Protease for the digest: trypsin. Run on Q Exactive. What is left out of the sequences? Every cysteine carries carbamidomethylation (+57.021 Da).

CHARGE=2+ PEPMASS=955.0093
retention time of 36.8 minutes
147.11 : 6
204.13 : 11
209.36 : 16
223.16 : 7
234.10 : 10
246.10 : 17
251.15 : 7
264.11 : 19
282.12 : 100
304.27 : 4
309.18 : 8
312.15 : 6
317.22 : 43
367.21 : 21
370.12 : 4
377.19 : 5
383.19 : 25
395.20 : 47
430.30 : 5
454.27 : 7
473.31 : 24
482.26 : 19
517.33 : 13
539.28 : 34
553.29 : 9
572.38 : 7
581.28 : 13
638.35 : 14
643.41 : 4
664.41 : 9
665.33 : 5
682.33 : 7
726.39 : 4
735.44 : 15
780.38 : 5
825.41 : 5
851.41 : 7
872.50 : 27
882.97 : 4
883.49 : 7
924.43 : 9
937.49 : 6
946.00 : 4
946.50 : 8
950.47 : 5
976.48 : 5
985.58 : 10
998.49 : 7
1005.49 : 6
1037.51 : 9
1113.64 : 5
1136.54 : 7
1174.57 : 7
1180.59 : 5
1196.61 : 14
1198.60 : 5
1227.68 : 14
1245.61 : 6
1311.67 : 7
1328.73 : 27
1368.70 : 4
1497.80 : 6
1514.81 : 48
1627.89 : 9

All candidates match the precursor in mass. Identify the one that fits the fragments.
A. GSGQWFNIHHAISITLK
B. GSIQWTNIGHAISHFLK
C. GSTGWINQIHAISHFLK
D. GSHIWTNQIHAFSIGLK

The answer is GSHIWTNQIHAFSIGLK, option D. Tally of matched b and y ions: 3 for A, 3 for B, 3 for C and 21 for D.

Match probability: 99%
Assigned peaks: 282.12 -> b3, 1514.81 -> y13, 395.20 -> b4, 317.22 -> y3, 872.50 -> y8, 1328.73 -> y12, 367.21 -> a4, 264.11 -> b3-H2O, 735.44 -> y7, 1227.68 -> y11, 581.28 -> b5, 517.33 -> y5, 985.58 -> y9, 924.43 -> b8, 1037.51 -> b9, 1627.89 -> y14, 553.29 -> a5, 946.50 -> p-NH3(2+), 223.16 -> HI-CO internal, 251.15 -> HI internal, 1174.57 -> b10, 682.33 -> b6, 147.11 -> y1, 1497.80 -> y13-NH3, 1245.61 -> b11, 825.41 -> b15(2+), 430.30 -> y4, 1113.64 -> y10, 377.19 -> b4-H2O, 946.00 -> p-H2O(2+)